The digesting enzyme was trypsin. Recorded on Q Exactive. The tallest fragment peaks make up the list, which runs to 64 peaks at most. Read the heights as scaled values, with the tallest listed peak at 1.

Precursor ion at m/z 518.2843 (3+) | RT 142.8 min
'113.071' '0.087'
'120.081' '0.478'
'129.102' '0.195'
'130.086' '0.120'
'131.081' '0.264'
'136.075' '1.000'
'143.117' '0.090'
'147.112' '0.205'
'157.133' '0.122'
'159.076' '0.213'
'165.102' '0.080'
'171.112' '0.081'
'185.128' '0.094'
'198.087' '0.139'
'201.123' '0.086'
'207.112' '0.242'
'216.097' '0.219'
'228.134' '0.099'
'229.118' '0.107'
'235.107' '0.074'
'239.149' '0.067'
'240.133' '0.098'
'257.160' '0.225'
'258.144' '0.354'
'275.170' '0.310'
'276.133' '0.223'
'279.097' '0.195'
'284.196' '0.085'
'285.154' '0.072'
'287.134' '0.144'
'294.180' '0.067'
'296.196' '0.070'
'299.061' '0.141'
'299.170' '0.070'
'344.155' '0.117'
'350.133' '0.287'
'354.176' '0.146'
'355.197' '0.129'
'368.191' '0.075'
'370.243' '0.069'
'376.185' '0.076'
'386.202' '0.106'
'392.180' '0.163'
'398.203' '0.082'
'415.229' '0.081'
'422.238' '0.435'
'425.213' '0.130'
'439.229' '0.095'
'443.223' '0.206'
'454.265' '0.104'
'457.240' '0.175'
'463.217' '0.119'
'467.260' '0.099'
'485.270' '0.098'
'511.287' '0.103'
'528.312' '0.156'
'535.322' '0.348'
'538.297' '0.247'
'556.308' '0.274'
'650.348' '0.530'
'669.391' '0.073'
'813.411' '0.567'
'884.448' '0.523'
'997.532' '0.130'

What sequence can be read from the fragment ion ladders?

The neutral mass calculated from the precursor m/z 518.2843 and charge 3+ is 1551.831 Da.

y series, C-terminal end first, starting from the mass of water plus a proton (19.018):
y1 147.112: +128.094 = K
y2 275.170: +128.058 = Q
y3 422.238: +147.068 = F
y4 535.322: +113.084 = L/I
y5 650.348: +115.026 = D
y6 813.411: +163.063 = Y
y7 884.448: +71.037 = A
y8 997.532: +113.084 = L/I
Delta mass, final y ion to intact peptide (MH+): 555.31 = a gap, left open

Reading from the N-terminal end, the b series starts at a proton (1.007):
b2 159.076: +158.069 = possibly A + S, or G + T (order not shown)
b3 216.097: +57.021 = G
b4 287.134: +71.037 = A
b5 386.202: +99.068 = V
b6 443.223: +57.021 = G
b7 556.308: +113.085 = L/I
b8 669.391: +113.083 = L/I

That gives [158.069]GAVGLLAYDLFQK; these steps do not settle the rest. Leu and Ile weigh the same, so both are written L.

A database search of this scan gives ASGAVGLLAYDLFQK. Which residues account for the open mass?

158.069 = AS (calculated 158.069)
Its calculated mass is 1551.830 Da, and the precursor gives 1551.831.

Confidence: firm
Assigned peaks:
  120.081 imm(F)
  129.102 y1-H2O
  130.086 y1-NH3
  131.081 a2
  136.075 imm(Y)
  143.117 int(AV-CO)
  147.112 y1
  157.133 int(LA-CO)
  159.076 b2
  171.112 int(AV)
  185.128 int(LA)
  198.087 b3-H2O
  201.123 int(DL-CO)
  207.112 int(AY-CO)
  216.097 b3
  228.134 int(GAV)
  229.118 int(DL)
  235.107 int(AY)
  257.160 y2-H2O
  258.144 y2-NH3
  275.170 y2
  276.133 int(FQ)
  279.097 int(YD)
  284.196 int(GLL)
  285.154 int(GAVG)
  287.134 b4
  350.133 int(AYD)
  368.191 b5-H2O
  376.185 int(DLF)
  386.202 b5
  392.180 int(YDL)
  398.203 y6-H2O^2+
  415.229 a6
  422.238 y3
  425.213 b6-H2O
  443.223 b6
  463.217 int(LAYD)
  528.312 a7
  535.322 y4
  538.297 b7-H2O
  556.308 b7
  650.348 y5
  669.391 b8
  813.411 y6
  884.448 y7
  997.532 y8